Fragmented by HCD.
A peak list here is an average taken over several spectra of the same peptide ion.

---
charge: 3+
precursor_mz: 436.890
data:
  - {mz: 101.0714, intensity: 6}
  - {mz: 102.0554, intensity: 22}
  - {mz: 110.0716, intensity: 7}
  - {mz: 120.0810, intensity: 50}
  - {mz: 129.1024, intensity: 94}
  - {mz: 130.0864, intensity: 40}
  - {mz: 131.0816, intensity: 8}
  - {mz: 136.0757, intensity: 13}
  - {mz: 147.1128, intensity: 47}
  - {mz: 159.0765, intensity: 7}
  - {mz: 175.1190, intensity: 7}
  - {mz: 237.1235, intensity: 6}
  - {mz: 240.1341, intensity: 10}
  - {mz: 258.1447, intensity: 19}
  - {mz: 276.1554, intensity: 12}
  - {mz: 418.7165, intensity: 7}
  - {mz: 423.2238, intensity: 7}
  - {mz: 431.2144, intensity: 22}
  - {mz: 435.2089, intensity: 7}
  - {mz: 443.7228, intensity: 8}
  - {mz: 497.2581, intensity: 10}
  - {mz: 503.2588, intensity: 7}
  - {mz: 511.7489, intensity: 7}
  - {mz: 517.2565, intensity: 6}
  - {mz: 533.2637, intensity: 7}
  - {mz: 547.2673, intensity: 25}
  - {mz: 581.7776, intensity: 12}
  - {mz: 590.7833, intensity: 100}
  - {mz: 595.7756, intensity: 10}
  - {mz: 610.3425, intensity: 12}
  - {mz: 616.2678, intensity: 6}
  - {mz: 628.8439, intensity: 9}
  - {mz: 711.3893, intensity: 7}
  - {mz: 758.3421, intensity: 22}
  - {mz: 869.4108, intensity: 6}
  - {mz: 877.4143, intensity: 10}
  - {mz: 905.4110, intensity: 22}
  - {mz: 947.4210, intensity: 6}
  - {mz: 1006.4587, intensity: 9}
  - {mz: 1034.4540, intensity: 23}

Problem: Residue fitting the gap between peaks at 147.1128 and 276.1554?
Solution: A gap of 129.0426 fits glutamate (E), residue mass 129.0426.

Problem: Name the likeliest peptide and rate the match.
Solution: {"KSAADRDAAFEK": "99%"}

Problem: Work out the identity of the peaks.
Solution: E immonium = 102.0554 | F immonium = 120.0810 | y_1-H2O = 129.1024 | y_1-NH3 = 130.0864 | internal SA-CO = 131.0816 | y_1 = 147.1128 | internal SA = 159.0765 | b_5++ = 237.1235 | y_2-H2O = 258.1447 | y_2 = 276.1554 | y_7++ = 418.7165 | y_3 = 423.2238 | precursor-NH3+++ = 431.2144 | b_9-NH3++ = 435.2089 | b_9++ = 443.7228 | y_9++ = 511.7489 | b_10++ = 517.2565 | y_10++ = 547.2673 | b_11++ = 581.7776 | y_11++ = 590.7833 | b_9-NH3 = 869.4108

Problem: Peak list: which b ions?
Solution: b5, b9, b10 and b11.

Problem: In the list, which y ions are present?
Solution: y1, y2, y3, y7, y9, y10 and y11.

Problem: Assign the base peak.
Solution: m/z 590.7833 is identified as y_11++, representing the last 11 residues (SAADRDAAFEK), charge 2+.